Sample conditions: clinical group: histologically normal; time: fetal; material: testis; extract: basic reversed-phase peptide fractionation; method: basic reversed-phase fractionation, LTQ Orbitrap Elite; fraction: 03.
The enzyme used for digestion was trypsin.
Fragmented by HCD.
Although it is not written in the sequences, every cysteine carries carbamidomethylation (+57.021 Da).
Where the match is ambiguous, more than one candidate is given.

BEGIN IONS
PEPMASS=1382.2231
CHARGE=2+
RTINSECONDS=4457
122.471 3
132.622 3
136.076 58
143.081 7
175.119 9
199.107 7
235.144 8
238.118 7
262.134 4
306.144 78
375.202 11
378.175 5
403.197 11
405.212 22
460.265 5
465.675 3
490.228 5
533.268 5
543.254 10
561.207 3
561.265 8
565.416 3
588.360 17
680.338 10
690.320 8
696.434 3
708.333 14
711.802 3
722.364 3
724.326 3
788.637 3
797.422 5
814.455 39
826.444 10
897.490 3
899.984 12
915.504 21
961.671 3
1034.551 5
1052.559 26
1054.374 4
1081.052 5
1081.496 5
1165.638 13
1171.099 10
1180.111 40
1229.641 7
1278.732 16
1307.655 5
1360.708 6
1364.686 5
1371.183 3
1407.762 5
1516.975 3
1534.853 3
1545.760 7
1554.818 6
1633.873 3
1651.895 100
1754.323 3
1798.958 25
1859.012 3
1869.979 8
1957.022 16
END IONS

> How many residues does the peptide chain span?
It has 23 residues.

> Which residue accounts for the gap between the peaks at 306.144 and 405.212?
Gap of 99.068 observed, consistent with residue mass 99.068 for valine (V).

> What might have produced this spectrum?
1. (carb)-VYVPTGFSAFPFELLHTPEKWVR	secure, 99%

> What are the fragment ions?
y(13) 1651.895, b(2) 306.144, imm(Y) 136.076, y(20)^2 1180.111, y(6) 814.455, y(8) 1052.559, y(14) 1798.958, b(3) 405.212, y(7) 915.504, y(4) 588.360, y(16) 1957.022, y(10) 1278.732, y(9) 1165.638, y(14)^2 899.984, int PTGF 403.197, y(13)^2 826.444, y(20)-H2O^2 1171.099, y(1) 175.119, y(15) 1869.979, int PTGFSA 561.265, y(21)^2 1229.641, b(1) 143.081, int PT 199.107, y(12) 1554.818, int PTGFS 490.228, y(11) 1407.762, y(6)-NH3 797.422, y(3) 460.265, y(18)^2 1081.052, y(8)-H2O 1034.551, y(13)-H2O 1633.873, y(7)-H2O 897.490